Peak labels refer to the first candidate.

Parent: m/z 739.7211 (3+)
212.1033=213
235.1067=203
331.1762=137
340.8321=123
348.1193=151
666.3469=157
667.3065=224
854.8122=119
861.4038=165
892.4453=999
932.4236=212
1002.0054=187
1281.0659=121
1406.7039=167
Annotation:
666.35  y(5)
892.45  y(7) +PE
1406.70  y(12)
1002.01  y(18)^2
212.10  int PN
Candidate: TLPNGQTVGEVTKPETINYR
Match probability: 60%
Other contenders: -
Observed mass: 2216.141 Da

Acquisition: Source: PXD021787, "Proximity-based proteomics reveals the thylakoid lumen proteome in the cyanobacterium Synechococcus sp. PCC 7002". The study's record names Synechococcus sp. and Picosynechococcus sp. PCC 7002. Sample details: strain: PCC 7002; material: cells; medium: A+ medium, 37 °C, continuous light; treatment: biotin-phenol 2.5 mM 30 min then H2O2 10 mM 1 min (APEX2 labelling); extract: streptavidin enrichment of biotinylated proteins, on-bead trypsin digest. Protease used: trypsin. The instrument was Q Exactive HF-X. Processing: isotope clusters collapsed and converted to charge 1; other peaks left as measured.